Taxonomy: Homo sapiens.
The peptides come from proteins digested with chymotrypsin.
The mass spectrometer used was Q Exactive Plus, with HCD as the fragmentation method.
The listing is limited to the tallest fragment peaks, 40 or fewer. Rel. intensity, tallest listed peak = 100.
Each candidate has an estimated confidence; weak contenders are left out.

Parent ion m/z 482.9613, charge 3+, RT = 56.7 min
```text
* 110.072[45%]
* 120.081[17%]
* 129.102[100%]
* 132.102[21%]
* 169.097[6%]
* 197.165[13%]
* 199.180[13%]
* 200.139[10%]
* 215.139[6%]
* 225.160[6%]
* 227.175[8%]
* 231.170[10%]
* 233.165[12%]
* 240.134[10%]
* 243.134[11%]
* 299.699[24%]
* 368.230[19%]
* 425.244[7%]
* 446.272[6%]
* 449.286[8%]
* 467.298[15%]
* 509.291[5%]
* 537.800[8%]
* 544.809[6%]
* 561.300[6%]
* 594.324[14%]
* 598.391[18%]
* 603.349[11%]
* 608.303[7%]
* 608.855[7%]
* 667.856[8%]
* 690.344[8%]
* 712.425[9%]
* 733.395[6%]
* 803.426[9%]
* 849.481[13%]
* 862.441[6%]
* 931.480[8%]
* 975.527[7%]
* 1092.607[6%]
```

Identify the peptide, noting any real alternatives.
KLLEVEHPAAKVL (prob. 0.99)

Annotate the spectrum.
110.072 [imm. H], 299.699 [y6++], 132.102 [y1+], 368.230 [y7++], 598.391 [y6+], 467.298 [int(PAAKV)], 849.481 [b7+], 199.180 [int(LL-CO)], 243.134 [int(LE)], 603.349 [y11++], 240.134 [int(PAA)], 200.139 [int(AK)], 231.170 [y2+], 712.425 [b6+], 537.800 [y10-H2O++], 227.175 [int(LL)], 608.855 [b11++], 425.244 [b7++], 544.809 [b10++], 1092.607 [y10+], 225.160 [b2-NH3+], 169.097 [int(PA)], 215.139 [int(LE-CO)], 509.291 [b9++]

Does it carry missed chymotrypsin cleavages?
2, located after L2 and L3.